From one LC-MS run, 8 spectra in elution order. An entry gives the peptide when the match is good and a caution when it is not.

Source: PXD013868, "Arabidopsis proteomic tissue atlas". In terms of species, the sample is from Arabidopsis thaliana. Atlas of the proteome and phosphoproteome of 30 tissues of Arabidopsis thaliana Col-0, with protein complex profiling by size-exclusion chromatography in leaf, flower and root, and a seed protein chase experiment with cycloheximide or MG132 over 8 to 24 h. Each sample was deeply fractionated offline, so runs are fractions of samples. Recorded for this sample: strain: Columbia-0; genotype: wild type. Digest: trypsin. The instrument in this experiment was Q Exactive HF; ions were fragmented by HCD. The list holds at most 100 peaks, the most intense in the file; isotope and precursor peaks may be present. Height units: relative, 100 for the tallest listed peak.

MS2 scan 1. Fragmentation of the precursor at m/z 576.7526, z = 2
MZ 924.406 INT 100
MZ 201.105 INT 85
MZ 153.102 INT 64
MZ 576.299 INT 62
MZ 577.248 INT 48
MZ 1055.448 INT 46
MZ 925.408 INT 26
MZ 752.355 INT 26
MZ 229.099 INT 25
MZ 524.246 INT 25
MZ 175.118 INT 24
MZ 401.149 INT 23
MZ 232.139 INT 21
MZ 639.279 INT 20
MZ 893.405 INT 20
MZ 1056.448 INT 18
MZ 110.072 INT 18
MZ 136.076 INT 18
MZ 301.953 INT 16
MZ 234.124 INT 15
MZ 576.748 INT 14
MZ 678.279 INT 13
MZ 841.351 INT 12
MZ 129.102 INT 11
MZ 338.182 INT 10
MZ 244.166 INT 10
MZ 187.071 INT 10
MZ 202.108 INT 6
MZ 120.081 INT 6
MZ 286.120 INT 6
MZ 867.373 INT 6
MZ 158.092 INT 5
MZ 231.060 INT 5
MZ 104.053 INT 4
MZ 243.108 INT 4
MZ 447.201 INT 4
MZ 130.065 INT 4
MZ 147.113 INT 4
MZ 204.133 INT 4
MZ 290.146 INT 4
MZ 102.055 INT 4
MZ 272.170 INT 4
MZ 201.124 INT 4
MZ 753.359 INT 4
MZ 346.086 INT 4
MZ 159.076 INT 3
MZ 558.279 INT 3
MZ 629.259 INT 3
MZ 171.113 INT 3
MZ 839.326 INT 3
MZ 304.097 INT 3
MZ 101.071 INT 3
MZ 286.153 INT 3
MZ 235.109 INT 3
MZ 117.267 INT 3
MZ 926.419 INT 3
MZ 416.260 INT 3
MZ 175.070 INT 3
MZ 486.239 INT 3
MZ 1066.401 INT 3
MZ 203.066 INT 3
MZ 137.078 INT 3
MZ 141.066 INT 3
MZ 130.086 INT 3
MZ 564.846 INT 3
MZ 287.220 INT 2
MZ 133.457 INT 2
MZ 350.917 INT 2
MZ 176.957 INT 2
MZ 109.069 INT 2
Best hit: PMGDIDYEGR
Probability: 90%
Close rivals: none
Ions assigned:
immonium E	102.055
immonium M	104.053
immonium Y	136.076
immonium Y isotope	137.078
y1-17	158.092
EG-28 internal	159.076
y1	175.118
EG internal	187.071
a2	201.105
a2 isotope	202.108
b2	229.099
y2	232.139
b3	286.120
MGD internal	304.097
b4	401.149
y4	524.246
precursor^2+	576.748
b6	629.259
y5	639.279
y6	752.355
y6 isotope	753.359
y7	867.373
y8	924.406
y8 isotope	925.408
y8 2nd isotope	926.419
y9	1055.448
y9 isotope	1056.448

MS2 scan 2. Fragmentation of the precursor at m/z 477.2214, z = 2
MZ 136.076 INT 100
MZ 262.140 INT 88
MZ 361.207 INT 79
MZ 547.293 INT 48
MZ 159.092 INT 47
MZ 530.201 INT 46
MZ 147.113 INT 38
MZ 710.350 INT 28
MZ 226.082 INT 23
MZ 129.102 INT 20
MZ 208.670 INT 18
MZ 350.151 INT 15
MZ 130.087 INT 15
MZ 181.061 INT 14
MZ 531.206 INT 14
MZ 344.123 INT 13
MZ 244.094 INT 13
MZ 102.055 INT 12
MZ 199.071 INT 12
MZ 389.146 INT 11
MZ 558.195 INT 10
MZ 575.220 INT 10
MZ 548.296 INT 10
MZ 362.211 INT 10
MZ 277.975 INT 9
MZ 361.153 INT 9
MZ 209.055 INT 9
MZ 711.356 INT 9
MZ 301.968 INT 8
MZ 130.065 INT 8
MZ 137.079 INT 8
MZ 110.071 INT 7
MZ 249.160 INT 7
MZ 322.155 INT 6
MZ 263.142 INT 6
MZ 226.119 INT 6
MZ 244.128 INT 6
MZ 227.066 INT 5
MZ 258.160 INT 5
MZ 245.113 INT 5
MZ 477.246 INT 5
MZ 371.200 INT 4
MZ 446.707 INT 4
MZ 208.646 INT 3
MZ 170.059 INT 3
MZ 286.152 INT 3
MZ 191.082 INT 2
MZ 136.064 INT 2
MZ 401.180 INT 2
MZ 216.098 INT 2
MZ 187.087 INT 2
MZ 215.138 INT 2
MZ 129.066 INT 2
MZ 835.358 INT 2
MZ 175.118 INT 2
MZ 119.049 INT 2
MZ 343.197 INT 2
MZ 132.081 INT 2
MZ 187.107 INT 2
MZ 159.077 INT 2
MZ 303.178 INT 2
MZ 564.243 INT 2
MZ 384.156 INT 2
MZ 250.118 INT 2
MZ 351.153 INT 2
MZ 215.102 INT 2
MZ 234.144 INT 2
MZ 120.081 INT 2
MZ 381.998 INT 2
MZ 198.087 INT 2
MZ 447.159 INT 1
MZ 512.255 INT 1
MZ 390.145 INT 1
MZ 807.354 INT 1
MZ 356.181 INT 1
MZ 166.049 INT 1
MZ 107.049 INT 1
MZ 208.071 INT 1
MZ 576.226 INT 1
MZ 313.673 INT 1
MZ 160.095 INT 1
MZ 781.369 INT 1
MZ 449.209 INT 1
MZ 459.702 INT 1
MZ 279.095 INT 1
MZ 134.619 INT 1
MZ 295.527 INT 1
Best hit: ENYWVDK
Probability: 95%
Close rivals: none
Ions assigned:
a1	102.055
y1-18	129.102
y1-17	130.087
immonium Y	136.076
immonium Y isotope	137.079
y1	147.113
immonium W	159.092
immonium W isotope	160.095
VD-28 internal	187.107
VD internal	215.102
a2	216.098
b2-18	226.082
b2-17	227.066
b2	244.094
y2-18	244.128
y2-17	245.113
WV-28 internal	258.160
y2	262.140
y2 isotope	263.142
WV internal	286.152
YW-28 internal	322.155
y3-18	343.197
YW internal	350.151
YW internal isotope	351.153
y3	361.207
y3 isotope	362.211
b3-18	389.146
b3-18 isotope	390.145
WVD internal	401.180
y4	547.293
y4 isotope	548.296
YWVD internal	564.243
b4-18	575.220
b4-18 isotope	576.226
y5	710.350
y5 isotope	711.356

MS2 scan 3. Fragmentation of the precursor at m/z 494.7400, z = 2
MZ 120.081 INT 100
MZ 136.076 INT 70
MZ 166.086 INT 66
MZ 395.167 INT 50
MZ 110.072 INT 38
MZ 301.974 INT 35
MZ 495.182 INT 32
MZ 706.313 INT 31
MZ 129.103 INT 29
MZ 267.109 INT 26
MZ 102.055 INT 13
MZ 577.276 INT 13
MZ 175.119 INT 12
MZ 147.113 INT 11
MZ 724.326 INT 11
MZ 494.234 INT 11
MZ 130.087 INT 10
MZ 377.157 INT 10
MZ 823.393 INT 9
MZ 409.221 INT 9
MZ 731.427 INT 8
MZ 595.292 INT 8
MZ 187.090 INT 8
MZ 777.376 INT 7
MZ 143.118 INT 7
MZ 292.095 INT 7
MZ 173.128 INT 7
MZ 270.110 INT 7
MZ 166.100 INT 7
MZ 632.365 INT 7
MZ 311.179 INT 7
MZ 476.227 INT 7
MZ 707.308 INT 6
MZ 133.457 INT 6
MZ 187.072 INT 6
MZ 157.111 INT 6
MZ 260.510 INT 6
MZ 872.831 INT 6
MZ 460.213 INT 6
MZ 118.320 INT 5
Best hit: unidentified

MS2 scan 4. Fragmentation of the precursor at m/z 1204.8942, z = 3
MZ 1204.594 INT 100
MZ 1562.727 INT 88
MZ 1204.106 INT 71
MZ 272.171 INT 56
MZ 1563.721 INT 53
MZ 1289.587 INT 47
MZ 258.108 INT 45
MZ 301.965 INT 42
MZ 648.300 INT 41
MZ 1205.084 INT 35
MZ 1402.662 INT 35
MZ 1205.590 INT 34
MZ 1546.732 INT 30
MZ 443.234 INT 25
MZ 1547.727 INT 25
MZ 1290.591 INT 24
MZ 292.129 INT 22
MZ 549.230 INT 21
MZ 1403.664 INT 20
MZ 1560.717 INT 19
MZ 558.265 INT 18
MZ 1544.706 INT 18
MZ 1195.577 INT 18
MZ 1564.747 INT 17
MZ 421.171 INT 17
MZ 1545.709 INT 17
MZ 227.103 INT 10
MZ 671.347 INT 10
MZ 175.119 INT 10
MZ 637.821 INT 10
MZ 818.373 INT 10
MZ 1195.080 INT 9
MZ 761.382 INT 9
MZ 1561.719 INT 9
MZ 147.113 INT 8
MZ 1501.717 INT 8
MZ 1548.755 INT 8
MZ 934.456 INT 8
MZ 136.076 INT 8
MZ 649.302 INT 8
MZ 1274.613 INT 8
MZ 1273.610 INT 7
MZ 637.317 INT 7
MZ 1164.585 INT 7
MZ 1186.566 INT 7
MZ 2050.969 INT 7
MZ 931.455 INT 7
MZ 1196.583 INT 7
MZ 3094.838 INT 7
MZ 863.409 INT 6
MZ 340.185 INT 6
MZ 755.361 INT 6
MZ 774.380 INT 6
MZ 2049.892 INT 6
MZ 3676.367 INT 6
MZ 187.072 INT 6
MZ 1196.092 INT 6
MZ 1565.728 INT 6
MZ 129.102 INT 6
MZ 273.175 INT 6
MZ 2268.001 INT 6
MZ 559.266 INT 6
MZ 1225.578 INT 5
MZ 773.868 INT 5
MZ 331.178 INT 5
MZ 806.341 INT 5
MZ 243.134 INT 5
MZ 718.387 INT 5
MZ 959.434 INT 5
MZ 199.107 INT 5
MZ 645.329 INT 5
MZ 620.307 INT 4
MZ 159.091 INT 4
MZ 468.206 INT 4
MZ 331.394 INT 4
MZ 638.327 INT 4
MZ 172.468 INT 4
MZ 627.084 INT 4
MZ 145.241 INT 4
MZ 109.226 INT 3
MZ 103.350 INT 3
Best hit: no confident match

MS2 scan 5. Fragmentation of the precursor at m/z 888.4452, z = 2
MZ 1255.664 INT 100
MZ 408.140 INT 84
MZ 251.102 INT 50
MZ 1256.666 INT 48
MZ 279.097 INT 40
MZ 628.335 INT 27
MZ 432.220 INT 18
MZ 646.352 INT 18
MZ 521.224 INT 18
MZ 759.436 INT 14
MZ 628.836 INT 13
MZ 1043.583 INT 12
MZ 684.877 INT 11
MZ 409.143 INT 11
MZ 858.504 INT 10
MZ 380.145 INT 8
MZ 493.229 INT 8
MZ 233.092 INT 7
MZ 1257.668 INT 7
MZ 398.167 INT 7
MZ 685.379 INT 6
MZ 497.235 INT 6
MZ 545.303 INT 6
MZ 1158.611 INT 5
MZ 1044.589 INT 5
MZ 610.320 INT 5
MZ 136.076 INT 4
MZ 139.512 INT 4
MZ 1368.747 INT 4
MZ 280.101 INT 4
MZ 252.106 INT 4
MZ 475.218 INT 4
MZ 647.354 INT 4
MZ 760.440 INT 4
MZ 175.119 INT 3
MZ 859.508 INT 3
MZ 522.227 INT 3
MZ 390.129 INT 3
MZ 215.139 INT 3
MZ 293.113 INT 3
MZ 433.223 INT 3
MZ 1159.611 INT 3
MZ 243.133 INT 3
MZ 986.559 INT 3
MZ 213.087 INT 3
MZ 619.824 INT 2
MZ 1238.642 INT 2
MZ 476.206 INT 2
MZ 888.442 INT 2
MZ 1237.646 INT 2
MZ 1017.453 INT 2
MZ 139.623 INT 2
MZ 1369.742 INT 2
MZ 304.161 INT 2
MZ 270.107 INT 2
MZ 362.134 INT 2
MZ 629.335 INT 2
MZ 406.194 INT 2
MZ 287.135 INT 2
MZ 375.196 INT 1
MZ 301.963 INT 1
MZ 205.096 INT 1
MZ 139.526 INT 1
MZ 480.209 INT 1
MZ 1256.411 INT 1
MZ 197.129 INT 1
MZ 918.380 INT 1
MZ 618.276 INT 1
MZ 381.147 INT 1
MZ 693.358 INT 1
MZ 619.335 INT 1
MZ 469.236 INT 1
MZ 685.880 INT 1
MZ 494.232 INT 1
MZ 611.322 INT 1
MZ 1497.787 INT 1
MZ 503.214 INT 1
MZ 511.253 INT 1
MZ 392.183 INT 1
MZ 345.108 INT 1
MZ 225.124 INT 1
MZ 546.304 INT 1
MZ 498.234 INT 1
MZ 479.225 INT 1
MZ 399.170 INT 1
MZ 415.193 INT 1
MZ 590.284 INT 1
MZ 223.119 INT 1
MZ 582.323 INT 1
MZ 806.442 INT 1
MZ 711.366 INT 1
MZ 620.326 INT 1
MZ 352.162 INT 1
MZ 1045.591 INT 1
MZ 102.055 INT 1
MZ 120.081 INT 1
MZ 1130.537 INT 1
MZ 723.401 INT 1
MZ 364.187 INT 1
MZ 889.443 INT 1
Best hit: none found

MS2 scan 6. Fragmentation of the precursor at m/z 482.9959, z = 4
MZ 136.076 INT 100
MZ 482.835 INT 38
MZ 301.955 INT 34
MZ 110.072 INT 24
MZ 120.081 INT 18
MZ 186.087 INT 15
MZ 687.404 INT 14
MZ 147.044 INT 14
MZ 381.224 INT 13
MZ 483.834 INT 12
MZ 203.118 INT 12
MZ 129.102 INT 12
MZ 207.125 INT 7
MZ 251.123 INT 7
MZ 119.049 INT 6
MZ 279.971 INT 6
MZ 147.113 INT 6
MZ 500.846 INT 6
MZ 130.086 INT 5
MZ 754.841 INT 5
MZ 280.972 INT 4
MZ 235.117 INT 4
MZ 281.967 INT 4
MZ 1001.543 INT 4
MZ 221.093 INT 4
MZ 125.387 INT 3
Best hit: unidentified

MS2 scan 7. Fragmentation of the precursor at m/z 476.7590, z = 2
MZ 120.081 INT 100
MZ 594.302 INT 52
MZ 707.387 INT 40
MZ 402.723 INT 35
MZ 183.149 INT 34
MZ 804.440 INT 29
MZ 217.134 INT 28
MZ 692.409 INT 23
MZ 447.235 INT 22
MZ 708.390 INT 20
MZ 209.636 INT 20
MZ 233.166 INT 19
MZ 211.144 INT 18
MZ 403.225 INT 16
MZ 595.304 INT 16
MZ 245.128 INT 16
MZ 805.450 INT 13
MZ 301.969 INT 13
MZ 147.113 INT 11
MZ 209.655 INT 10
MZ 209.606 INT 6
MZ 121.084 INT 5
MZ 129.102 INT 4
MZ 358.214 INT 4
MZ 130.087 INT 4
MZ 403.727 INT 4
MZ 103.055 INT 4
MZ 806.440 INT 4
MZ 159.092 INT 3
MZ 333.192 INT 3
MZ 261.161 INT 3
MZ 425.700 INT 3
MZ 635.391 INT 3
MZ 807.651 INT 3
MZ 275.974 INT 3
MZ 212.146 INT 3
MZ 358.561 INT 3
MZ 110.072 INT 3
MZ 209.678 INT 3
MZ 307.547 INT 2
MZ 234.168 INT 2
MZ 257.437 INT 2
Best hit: none found
Part of the spectrum fits: FPLFGGWK/2 at m/z 476.26, with y1 147.113, b2 245.128, y2 333.192, b3 358.214, y4 447.235, y5 594.302, y6 707.387, y7 804.440

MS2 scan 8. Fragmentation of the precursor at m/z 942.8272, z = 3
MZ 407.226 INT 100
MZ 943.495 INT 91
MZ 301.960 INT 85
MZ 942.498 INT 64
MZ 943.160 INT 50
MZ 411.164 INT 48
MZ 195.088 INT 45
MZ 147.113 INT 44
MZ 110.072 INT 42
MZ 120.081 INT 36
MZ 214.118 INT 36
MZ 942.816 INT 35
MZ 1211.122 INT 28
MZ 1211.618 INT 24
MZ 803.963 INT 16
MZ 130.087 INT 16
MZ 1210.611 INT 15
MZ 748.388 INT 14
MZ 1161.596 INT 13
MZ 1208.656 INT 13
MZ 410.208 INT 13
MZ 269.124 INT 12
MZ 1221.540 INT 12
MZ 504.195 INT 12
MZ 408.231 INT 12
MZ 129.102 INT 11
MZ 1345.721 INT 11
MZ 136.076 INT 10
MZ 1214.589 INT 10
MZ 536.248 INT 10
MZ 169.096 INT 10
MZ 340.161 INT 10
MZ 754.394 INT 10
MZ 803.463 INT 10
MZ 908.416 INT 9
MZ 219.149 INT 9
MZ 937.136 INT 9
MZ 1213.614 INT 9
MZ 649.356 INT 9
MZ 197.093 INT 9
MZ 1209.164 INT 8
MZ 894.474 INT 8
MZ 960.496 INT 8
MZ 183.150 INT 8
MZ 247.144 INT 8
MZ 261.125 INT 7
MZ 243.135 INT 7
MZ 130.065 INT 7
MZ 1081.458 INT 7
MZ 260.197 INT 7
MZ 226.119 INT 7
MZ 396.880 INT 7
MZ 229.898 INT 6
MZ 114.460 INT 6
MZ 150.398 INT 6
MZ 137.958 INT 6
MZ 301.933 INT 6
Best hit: HGSEPGLWELDLRPQFPTLFVPYK
Probability: 60%
Close rivals: none
Ions assigned:
immonium H	110.072
immonium F	120.081
y1-18	129.102
y1-17	130.087
immonium Y	136.076
y1	147.113
b2	195.088
FV-28 internal	219.149
PQ internal	226.119
EL internal	243.135
FV internal	247.144
PY internal	261.125
y3	407.226
y3 isotope	408.231
b4	411.164
y13^2+	803.463
y13^2+ isotope	803.963
precursor-17^3+	937.136
y20^2+	1208.656
y20^2+ isotope	1209.164
b21^2+	1210.611
b21^2+ isotope	1211.122
b21^2+ 2nd isotope	1211.618
b11	1221.540